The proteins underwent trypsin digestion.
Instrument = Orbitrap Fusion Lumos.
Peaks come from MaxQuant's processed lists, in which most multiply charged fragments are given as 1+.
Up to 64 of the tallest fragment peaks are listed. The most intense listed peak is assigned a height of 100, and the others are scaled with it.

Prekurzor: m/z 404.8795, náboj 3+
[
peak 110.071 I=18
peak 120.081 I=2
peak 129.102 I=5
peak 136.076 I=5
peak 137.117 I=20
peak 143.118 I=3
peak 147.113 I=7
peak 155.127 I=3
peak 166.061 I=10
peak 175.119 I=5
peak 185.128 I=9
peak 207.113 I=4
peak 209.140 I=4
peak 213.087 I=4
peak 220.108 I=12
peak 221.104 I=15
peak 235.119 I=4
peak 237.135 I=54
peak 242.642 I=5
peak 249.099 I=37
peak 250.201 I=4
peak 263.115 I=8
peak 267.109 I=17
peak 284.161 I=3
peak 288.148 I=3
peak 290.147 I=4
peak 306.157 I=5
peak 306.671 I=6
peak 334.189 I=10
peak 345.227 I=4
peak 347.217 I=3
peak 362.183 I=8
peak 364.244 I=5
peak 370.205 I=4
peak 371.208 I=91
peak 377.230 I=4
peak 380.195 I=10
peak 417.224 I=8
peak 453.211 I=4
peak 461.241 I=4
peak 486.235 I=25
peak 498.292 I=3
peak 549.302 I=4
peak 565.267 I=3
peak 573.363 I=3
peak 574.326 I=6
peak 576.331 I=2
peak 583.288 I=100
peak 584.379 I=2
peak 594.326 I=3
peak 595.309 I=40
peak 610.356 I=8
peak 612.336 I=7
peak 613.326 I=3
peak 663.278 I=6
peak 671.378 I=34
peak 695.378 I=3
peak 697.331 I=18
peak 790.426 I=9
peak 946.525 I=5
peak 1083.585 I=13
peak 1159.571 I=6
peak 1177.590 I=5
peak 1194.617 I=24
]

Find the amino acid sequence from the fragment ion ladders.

Neutral precursor mass: 1211.617 Da, from m/z 404.8795 at charge 3+.

y series, read from the C-terminus, starting from water plus a proton (19.018):
y1 185.128: +166.110 = R(+10.01)
y2 371.208: +186.080 = W
y3 486.235: +115.027 = D
y4 583.288: +97.053 = P
y5 697.331: +114.043 = N
y 946.525: +249.194 = an unread stretch
y 1083.585: +137.060 = H
Final y -> MH+: 129.04 = E

b series from the N-terminal end, starting value H+ (1.007):
b2 267.109: +266.102 = a gap, perhaps E + H
b3 380.195: +113.086 = L/I

b 380.195 plus y 697.331 differs from the neutral mass plus two protons by 136.11 = K(+8.01)

The peptide in the match is EHIK(+8.01)NPDWR(+10.01), at 1211.617 Da by calculation. The mass differences alone cannot distinguish L from I.

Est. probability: 99%
Assigned peaks: imm(H) = 110.071, y1 = 185.128, int PD = 213.087, b2-H2O = 249.099, int IK(+8.01) = 250.201, b2 = 267.109, b5-H2O²⁺ = 306.671, b3-H2O = 362.183, int IK(+8.01)N = 364.244, y2 = 371.208, b3 = 380.195, y6²⁺ = 417.224, y3 = 486.235, b4-H2O = 498.292, y4 = 583.288, b5-H2O = 612.336, b5-NH3 = 613.326, y5 = 697.331, y7 = 946.525, y8 = 1083.585